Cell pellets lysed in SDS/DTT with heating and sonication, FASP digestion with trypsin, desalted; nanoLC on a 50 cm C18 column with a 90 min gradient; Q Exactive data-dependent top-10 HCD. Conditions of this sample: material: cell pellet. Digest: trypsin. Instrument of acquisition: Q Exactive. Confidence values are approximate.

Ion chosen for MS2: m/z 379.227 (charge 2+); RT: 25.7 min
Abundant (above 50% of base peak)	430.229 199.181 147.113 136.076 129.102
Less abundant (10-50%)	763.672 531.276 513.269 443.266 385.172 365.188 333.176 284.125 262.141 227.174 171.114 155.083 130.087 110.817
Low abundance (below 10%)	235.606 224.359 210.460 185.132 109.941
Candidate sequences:
  LLTPADK, secure, 98%
Theoretical neutral mass: 756.4382 Da; Explained intensity: 69%; Backbone bonds with an ion: 5 of 6; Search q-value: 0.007; From protein: Maltose/maltodextrin transport system permease protein MalG (HMPREF9195_02126, A0AA87TFN9); Protein positions: 64-70; Residues the ladder does not order: none
Matched peaks:
129.102	y1-H2O
130.087	y1-NH3
147.113	y1
199.181	a2
227.174	b2
262.141	y2
284.125	int. PAD
333.176	y3
385.172	int. TPAD
430.229	y4
513.269	y5-H2O
531.276	y5